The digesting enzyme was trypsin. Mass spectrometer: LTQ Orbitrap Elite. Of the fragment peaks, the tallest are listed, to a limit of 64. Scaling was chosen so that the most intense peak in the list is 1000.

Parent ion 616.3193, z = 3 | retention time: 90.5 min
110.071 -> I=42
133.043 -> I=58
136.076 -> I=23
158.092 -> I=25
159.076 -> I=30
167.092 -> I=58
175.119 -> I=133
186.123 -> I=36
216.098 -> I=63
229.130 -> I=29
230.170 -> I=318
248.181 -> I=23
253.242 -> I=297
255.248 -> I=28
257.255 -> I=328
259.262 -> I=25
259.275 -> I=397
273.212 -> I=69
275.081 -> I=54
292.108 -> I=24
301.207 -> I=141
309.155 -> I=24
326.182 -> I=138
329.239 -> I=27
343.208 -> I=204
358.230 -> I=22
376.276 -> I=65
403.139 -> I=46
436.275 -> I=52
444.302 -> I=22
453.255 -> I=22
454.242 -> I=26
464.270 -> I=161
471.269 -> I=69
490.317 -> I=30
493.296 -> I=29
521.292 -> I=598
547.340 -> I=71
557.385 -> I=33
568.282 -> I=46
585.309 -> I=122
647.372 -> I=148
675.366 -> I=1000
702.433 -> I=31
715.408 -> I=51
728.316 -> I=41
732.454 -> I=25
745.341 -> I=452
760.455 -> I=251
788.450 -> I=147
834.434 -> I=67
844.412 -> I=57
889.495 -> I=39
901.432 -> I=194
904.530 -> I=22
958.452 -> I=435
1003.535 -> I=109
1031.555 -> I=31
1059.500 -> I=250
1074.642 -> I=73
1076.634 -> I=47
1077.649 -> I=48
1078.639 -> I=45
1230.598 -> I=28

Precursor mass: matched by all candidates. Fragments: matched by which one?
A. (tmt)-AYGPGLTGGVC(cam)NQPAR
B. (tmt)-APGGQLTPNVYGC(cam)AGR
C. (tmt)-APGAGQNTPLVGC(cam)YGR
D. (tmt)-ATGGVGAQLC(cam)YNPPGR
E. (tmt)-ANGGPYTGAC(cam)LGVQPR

Choose A, (tmt)-AYGPGLTGGVC(cam)NQPAR.

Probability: 99%
Ions assigned: 133.043 is Imm-C(cam), 136.076 is Imm-Y, 158.092 is y1-NH3, 159.076 is internal TG, 175.119 is y1, 216.098 is internal TGG, 229.130 is y2-NH3, 230.170 is tag ion, 273.212 is a1, 275.081 is internal C(cam)N, 301.207 is b1, 326.182 is y3-NH3, 343.208 is y3, 403.139 is internal C(cam)NQ, 436.275 is a2, 453.255 is y4-H2O, 454.242 is y4-NH3, 464.270 is b2, 471.269 is y4, 493.296 is a3, 521.292 is b3, 568.282 is y5-NH3, 585.309 is y5, 647.372 is a5, 675.366 is b5, 728.316 is y6-NH3, 745.341 is y6, 760.455 is a6, 788.450 is b6, 844.412 is y7, 889.495 is b7, 901.432 is y8, 958.452 is y9, 1003.535 is b9, 1059.500 is y10